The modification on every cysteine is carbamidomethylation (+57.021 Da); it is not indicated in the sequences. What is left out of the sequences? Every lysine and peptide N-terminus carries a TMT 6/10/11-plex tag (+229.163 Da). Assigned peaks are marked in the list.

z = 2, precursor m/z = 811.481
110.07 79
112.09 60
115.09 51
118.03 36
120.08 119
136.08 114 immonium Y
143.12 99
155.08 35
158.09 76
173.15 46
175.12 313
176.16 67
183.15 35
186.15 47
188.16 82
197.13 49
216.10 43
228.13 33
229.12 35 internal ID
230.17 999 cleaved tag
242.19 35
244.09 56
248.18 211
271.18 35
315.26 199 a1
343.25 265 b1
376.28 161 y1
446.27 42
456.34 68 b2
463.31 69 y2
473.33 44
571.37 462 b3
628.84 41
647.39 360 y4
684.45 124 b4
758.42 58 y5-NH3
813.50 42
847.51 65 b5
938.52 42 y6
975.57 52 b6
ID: IIDIYQPSSK - 0.99
Modifications: only the fixed ones; Formula: C69[13C]8H126N14[15N]2O21; Calculated monoisotopic mass: 1620.9493 Da; Share of listed intensity explained: 63%; Bonds covered: 8 of 9; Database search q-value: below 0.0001; Precursor neutral mass: 1620.947 Da; Order not fixed by the main ion series: P7-S8

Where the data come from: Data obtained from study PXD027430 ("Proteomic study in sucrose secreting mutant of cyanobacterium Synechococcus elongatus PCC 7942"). organism=Synechococcus elongatus PCC 7942 = FACHB-805. Recorded for this sample: strain: PCC 7942. Digest: trypsin. MS used: Q Exactive HF.